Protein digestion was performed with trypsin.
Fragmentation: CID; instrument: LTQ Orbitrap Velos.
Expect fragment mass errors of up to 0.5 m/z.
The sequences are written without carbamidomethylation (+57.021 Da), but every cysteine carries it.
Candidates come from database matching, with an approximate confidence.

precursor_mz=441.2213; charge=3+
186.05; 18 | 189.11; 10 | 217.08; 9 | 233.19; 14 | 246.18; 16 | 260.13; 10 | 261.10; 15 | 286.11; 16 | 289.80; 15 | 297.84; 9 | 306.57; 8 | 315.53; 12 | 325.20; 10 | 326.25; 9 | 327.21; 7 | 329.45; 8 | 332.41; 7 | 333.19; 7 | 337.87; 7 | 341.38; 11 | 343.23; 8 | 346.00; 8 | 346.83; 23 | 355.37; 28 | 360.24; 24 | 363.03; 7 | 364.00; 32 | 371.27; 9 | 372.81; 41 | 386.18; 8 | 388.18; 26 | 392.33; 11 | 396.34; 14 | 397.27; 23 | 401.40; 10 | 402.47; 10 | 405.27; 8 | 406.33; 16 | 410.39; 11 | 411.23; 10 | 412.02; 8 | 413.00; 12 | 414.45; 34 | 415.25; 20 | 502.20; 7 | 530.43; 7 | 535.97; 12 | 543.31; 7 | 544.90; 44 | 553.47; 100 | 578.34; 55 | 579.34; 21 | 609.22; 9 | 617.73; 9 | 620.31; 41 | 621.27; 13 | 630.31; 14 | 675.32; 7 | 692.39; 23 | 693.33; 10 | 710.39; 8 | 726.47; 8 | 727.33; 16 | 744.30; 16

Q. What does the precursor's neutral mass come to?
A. 1320.642 Da, which is the difference m/z − 1.00728 multiplied by 3.

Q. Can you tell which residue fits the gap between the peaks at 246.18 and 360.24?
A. Delta = 114.06; match: asparagine (N) (residue mass 114.04).

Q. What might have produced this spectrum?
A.
1) SEREQNFANVK [99%]

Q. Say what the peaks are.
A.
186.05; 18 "?" | 189.11; 10 "a2" | 217.08; 9 "b2" | 233.19; 14 "?" | 246.18; 16 "y2" | 260.13; 10 "?" | 261.10; 15 "?" | 286.11; 16 "?" | 289.80; 15 "y5++" | 297.84; 9 "?" | 306.57; 8 "?" | 315.53; 12 "?" | 325.20; 10 "?" | 326.25; 9 "?" | 327.21; 7 "?" | 329.45; 8 "?" | 332.41; 7 "?" | 333.19; 7 "?" | 337.87; 7 "?" | 341.38; 11 "?" | 343.23; 8 "y3-NH3" | 346.00; 8 "?" | 346.83; 23 "y6++" | 355.37; 28 "?" | 360.24; 24 "y3" | 363.03; 7 "?" | 364.00; 32 "?" | 371.27; 9 "?" | 372.81; 41 "b6++" | 386.18; 8 "?" | 388.18; 26 "?" | 392.33; 11 "?" | 396.34; 14 "?" | 397.27; 23 "?" | 401.40; 10 "?" | 402.47; 10 "?" | 405.27; 8 "?" | 406.33; 16 "?" | 410.39; 11 "?" | 411.23; 10 "?" | 412.02; 8 "?" | 413.00; 12 "?" | 414.45; 34 "?" | 415.25; 20 "?" | 502.20; 7 "b4" | 530.43; 7 "?" | 535.97; 12 "?" | 543.31; 7 "?" | 544.90; 44 "?" | 553.47; 100 "y9++" | 578.34; 55 "y5" | 579.34; 21 "y5 isotope" | 609.22; 9 "?" | 617.73; 9 "y10++" | 620.31; 41 "?" | 621.27; 13 "?" | 630.31; 14 "b5" | 675.32; 7 "y6-NH3" | 692.39; 23 "y6" | 693.33; 10 "y6 isotope" | 710.39; 8 "?" | 726.47; 8 "?" | 727.33; 16 "?" | 744.30; 16 "b6"

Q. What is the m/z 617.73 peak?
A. The peak at m/z 617.73 is y10++: the last 10 residues (EREQNFANVK), charge 2+.